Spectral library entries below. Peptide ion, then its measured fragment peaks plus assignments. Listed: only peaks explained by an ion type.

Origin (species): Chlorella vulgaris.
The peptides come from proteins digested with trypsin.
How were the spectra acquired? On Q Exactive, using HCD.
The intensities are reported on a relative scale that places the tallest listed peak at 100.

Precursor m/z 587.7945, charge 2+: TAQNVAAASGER
101.071|70 [immonium Q]
102.055|19 [immonium E]
115.087|11 [internal AA-CO]
131.082|21 [internal AS-CO]
141.066|12 [internal AS-H2O]
143.082|8 [internal AA]
145.097|31 [a2]
158.092|36 [y1-NH3]
159.077|25 [internal AS]
173.092|19 [b2]
175.119|30 [y1]
198.087|8 [internal ASG-H2O]
200.102|11 [internal AQ]
216.098|8 [internal ASG]
243.108|9 [internal QN]
287.137|7 [y2-NH3]
519.251|23 [y5]
590.291|40 [y6]
661.328|100 [y7]
760.384|23 [y8]
874.437|34 [y9]
Posterior probability: 0.99

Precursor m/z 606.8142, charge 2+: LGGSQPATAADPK
101.071|18 [immonium Q]
129.102|24 [y1-H2O]
143.118|72 [a2]
145.061|11 [internal GS]
147.113|18 [y1]
169.097|13 [internal PA]
171.113|25 [b2]
198.087|11 [internal SQ-H2O]
202.083|8 [internal GGS]
216.098|14 [internal SQ]
226.119|8 [internal QP]
226.154|14 [y2-H2O]
228.134|16 [b3]
244.165|100 [y2]
270.144|11 [internal PAT]
287.171|7 [a4]
297.155|13 [b4-H2O]
315.164|10 [b4]
330.142|8 [internal GGSQ]
341.181|8 [y3-H2O]
359.156|8 [internal TAAD]
359.192|9 [y3]
425.215|9 [b5-H2O]
443.227|8 [b5]
501.265|9 [y5]
527.245|82 [internal PATAAD]
770.402|81 [y8]
Posterior probability: 0.99

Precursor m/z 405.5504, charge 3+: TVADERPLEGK
102.055|10 [immonium E]
129.102|61 [y1-H2O]
130.086|25 [y1-NH3]
147.112|25 [y1]
159.076|15 [internal AD-CO]
173.128|100 [a2]
183.113|11 [b2-H2O]
186.123|10 [y2-H2O]
187.071|7 [internal AD]
187.107|9 [y2-NH3]
201.123|23 [b2]
204.134|34 [y2]
286.151|7 [internal ER]
315.165|7 [y3-H2O]
333.177|5 [y3]
414.732|23 [y7^2]
507.763|31 [y9^2]
557.303|7 [y10^2]
Posterior probability: 0.99